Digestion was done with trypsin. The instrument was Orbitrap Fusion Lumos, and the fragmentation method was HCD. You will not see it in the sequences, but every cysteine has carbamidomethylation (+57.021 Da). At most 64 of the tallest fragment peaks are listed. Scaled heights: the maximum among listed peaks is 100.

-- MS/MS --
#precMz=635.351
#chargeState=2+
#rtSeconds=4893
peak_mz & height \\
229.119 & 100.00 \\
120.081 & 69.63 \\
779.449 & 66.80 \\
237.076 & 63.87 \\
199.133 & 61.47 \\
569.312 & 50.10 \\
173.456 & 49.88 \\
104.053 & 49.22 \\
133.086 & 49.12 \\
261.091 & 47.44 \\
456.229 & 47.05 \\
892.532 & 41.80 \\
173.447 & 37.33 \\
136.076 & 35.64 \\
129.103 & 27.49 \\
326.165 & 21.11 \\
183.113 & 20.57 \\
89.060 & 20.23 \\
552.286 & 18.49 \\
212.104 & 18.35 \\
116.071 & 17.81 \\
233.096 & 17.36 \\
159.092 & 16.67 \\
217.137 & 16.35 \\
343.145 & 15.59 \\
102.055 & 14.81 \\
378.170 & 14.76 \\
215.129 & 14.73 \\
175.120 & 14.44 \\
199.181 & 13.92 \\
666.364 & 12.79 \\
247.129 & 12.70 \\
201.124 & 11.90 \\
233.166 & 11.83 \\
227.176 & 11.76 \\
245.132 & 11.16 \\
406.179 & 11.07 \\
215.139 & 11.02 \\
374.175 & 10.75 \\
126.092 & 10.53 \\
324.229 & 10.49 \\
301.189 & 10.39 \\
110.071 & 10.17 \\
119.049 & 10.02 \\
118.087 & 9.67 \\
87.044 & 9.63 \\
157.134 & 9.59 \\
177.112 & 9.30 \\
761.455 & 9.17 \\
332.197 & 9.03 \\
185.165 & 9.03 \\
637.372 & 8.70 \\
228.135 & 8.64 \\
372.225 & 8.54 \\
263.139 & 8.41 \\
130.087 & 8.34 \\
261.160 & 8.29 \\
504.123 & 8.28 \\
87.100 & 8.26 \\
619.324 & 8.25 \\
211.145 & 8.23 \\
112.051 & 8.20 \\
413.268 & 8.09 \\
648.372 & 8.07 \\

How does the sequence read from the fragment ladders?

The precursor ion (m/z 635.351, charge 2+) has a neutral mass of 1268.687 Da.

y ions, from the C-terminus, starting at water plus a proton (19.018):
y1 118.087: +99.069 = V
y2 247.129: +129.042 = E
y3 378.170: +131.041 = M
Remainder from the last y ion to MH+: 891.52 = a gap that this step does not resolve

Reading from the N-terminal end, the b series starts at a proton (1.007):
b2 212.104: +211.097 = a gap consistent with N + P
b3 343.145: +131.041 = M
b4 456.229: +113.084 = L/I
b5 569.312: +113.083 = L/I
b6 666.364: +97.052 = P
b7 779.449: +113.085 = L/I
b8 892.532: +113.083 = L/I
From the final b ion to the full peptide (MH+, water subtracted): 359.15 = a gap that this step does not resolve

What the steps support is (211.097 Da)MLLPLLMEV; they leave the rest open. L stands for leucine or isoleucine, which have the same mass.

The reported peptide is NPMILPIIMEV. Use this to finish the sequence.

NP accounts for the 211.097 gap (calc. 211.096).
Its calculated mass is 1268.687 Da, and the precursor gives 1268.687.

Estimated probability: 99%
Peaks accounted for: 102.06 = imm(E), 104.05 = imm(M), 118.09 = y1, 212.10 = b2, 229.12 = y2-18, 247.13 = y2, 324.23 = int(ILP), 343.15 = b3, 374.18 = int(IME), 378.17 = y3, 456.23 = b4, 552.29 = b5-17, 569.31 = b5, 666.36 = b6, 779.45 = b7, 892.53 = b8